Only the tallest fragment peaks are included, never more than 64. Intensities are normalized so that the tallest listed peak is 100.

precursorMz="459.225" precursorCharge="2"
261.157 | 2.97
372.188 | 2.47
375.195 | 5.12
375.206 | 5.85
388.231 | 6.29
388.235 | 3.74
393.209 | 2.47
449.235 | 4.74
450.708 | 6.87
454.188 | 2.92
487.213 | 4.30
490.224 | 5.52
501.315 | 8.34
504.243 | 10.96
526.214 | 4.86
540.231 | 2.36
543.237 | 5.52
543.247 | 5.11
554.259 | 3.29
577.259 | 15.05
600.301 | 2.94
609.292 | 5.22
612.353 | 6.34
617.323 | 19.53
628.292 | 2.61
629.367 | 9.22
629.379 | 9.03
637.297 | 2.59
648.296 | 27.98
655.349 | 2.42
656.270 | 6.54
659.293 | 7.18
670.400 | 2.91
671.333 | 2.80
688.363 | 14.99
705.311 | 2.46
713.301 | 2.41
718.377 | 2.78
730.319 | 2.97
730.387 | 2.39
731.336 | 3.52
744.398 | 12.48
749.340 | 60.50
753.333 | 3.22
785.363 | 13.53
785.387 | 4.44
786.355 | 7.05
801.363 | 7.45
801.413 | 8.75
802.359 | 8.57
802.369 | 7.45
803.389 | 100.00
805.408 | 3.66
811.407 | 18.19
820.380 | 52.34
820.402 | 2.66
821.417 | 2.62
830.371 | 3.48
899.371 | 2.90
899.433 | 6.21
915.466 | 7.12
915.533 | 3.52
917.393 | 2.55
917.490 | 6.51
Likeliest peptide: PATASDAER
Estimated probability: 99%
Modified residues: none
Matched intensity: 32%
Bond coverage: 6 of 8
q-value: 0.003
Measured neutral mass: 916.435 Da
Termini: one end was not made by the enzyme
Residues the ladder does not order: A7-R9
Peak assignments: y3 = 375.195, y4 = 490.224, y5 = 577.259, y6 = 648.296, y7 = 749.340, y8 = 820.380, b6 = 543.237, y7-H2O = 731.336, y8-H2O = 802.369, prec-NH3++ = 450.708

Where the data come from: In terms of species, the sample is from Chryseobacterium nematophagum. Recorded for this sample: material: culture supernatant (secreted proteins); time: overnight culture; extract: TCA precipitation. The proteins underwent trypsin digestion. These spectra were measured on timsTOF HT.